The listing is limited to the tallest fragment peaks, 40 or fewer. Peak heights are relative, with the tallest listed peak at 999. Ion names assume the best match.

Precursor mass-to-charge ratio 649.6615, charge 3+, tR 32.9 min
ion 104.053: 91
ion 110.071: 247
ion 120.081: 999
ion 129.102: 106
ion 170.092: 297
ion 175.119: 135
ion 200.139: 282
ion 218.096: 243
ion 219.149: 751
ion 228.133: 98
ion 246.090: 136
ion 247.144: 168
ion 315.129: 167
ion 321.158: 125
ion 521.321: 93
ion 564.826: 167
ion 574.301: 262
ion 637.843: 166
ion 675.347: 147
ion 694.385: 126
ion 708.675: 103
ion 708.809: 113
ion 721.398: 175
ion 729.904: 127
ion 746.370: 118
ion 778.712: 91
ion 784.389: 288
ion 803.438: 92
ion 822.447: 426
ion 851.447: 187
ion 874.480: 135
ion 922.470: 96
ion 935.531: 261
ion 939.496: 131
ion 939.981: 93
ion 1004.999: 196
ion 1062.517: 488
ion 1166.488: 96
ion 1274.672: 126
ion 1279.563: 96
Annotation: 104.053 -> imm. M, 129.102 -> y1-18, 218.096 -> a2, 246.090 -> b2, 315.129 -> int(DQA), 321.158 -> y2, 574.301 -> y5, 637.843 -> y12^2, 675.347 -> y6, 694.385 -> y13^2, 721.398 -> y14-17^2, 729.904 -> y14^2, 803.438 -> y7, 851.447 -> y16^2, 874.480 -> y8, 1274.672 -> y12
Proposed sequence: NMDQAISEALAKTPGVC[Propionamide]K
Certainty: likely, 75%
Other candidates: anything else, long shot, 25%
Precursor neutral mass: 1945.963 Da

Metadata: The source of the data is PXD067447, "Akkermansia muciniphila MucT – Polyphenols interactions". Sample species: Akkermansia muciniphila ATCC BAA-835. Proteolysis was carried out with trypsin. Run on Orbitrap Exploris 480, fragmented with HCD.